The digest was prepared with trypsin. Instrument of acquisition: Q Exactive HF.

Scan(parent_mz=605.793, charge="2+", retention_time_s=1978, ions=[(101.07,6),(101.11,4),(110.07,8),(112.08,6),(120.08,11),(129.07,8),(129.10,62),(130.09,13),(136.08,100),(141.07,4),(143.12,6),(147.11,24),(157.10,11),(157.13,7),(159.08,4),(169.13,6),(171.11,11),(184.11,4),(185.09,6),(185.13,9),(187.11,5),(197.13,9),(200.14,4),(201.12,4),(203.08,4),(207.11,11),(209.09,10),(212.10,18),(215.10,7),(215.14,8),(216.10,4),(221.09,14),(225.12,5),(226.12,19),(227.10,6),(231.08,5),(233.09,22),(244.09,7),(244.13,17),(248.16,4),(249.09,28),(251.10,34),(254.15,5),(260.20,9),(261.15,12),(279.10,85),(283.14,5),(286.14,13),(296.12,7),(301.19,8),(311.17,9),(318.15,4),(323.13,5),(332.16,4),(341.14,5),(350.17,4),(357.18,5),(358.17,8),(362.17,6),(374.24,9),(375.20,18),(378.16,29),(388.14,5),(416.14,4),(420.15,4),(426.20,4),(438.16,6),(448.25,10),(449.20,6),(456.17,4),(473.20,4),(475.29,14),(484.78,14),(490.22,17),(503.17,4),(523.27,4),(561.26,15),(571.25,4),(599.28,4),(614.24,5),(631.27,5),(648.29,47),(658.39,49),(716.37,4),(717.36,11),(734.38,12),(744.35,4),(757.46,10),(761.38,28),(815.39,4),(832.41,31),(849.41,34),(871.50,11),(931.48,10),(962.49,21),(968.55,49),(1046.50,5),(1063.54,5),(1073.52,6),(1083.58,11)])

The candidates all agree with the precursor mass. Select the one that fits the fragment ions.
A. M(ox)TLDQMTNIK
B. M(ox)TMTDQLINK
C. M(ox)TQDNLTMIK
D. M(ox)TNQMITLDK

A - M(ox)TLDQMTNIK. Ion matches (b and y): 10 for A, 6 for B, 5 for C and 4 for D.

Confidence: high, 99%
Ions assigned:
101.07,imm. Q
101.11,imm. K
129.10,y_1-H2O
130.09,y_1-NH3
147.11,y_1
185.09,b_2-CH4SO
221.09,a_2
231.08,b_2-H2O
249.09,b_2
260.20,y_2
362.17,b_3
374.24,y_3
475.29,y_4
523.27,y_9-H2O++
716.37,y_6-H2O
717.36,y_6-NH3
734.38,y_6
849.41,y_7
962.49,y_8
1046.50,y_9-NH3
1063.54,y_9
Likely co-fragmented peptide: KDPNVPLFGPK, charge 2, m/z 606.34; its peaks: b_2 244.13, y_3 301.19, y_4 448.25, y_6 658.39, y_7 757.46, y_8 871.50, y_9 968.55, y_10 1083.58